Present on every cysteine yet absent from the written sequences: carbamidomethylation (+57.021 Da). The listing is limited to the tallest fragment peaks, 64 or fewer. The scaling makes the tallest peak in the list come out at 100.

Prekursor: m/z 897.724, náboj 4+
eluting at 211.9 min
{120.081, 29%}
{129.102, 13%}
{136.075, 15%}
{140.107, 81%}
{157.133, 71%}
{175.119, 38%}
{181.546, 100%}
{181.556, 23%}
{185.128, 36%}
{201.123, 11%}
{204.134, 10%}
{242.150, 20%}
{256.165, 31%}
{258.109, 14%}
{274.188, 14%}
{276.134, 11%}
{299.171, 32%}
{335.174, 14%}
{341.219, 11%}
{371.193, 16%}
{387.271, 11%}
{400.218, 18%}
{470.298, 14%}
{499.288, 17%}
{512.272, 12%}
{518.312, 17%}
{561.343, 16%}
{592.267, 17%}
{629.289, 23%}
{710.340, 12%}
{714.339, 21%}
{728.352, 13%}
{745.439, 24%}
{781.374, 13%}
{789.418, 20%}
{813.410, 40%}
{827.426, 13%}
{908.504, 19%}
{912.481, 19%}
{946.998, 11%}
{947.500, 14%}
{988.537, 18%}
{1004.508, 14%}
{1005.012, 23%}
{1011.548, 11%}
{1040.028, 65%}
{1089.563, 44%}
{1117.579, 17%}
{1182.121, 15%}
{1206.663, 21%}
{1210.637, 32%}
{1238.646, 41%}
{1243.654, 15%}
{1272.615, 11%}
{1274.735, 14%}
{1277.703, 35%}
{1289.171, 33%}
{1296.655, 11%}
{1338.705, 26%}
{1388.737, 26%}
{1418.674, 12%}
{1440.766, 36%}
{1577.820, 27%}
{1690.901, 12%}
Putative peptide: AIADTGANVVVTGGK(prop)VADMALHYANK(prop)YNIMLVR
Assignment confidence: 85%
Runners-up: something else, probability 15%
Mods: propionylation on K15 and propionylation on K26
Molecular formula: C159H259N43O47S2
Order not shown by the fragments: A1-I2, T5-N8, G13-K15, M19-A20, N25-K26, N28-I29
Peak labels:
{120.081, 29%} <n/a>
{129.102, 13%} <n/a>
{136.075, 15%} <immonium Y>
{140.107, 81%} <n/a>
{157.133, 71%} <a2>
{175.119, 38%} <y1>
{181.546, 100%} <n/a>
{181.556, 23%} <n/a>
{185.128, 36%} <b2>
{201.123, 11%} <internal-VT>
{204.134, 10%} <n/a>
{242.150, 20%} <internal-GK(prop)>
{256.165, 31%} <b3>
{258.109, 14%} <n/a>
{274.188, 14%} <y2>
{276.134, 11%} <n/a>
{299.171, 32%} <internal-NK(prop)>
{335.174, 14%} <n/a>
{341.219, 11%} <internal-GK(prop)V>
{371.193, 16%} <b4>
{387.271, 11%} <y3>
{400.218, 18%} <internal-TGGK(prop)>
{470.298, 14%} <n/a>
{499.288, 17%} <n/a>
{512.272, 12%} <n/a>
{518.312, 17%} <y4>
{561.343, 16%} <n/a>
{592.267, 17%} <n/a>
{629.289, 23%} <n/a>
{710.340, 12%} <n/a>
{714.339, 21%} <b8>
{728.352, 13%} <n/a>
{745.439, 24%} <y6>
{781.374, 13%} <n/a>
{789.418, 20%} <y12++>
{813.410, 40%} <b9>
{827.426, 13%} <n/a>
{908.504, 19%} <y7>
{912.481, 19%} <b10>
{946.998, 11%} <y15++>
{947.500, 14%} <y15++ isotope>
{988.537, 18%} <n/a>
{1004.508, 14%} <y16++>
{1005.012, 23%} <y16++ isotope>
{1011.548, 11%} <b11>
{1040.028, 65%} <y17++>
{1089.563, 44%} <y18++>
{1117.579, 17%} <n/a>
{1182.121, 15%} <n/a>
{1206.663, 21%} <y9>
{1210.637, 32%} <n/a>
{1238.646, 41%} <y21++>
{1243.654, 15%} <n/a>
{1272.615, 11%} <n/a>
{1274.735, 14%} <n/a>
{1277.703, 35%} <y10>
{1289.171, 33%} <y22++>
{1296.655, 11%} <n/a>
{1338.705, 26%} <y23++>
{1388.737, 26%} <n/a>
{1418.674, 12%} <n/a>
{1440.766, 36%} <y11>
{1577.820, 27%} <y12>
{1690.901, 12%} <y13>

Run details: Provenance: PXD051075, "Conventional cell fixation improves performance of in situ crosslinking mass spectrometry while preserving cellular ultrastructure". The study's record names Escherichia coli and Homo sapiens. The sample: strain: A549; material: cells; treatment: no fixation; dose: 1 mM labeling reagent; time: 30 min labeling; medium: Ham's F-12K with 10% FBS. Proteins were proteolysed with trypsin. Instrument = Orbitrap Eclipse; fragmentation = HCD.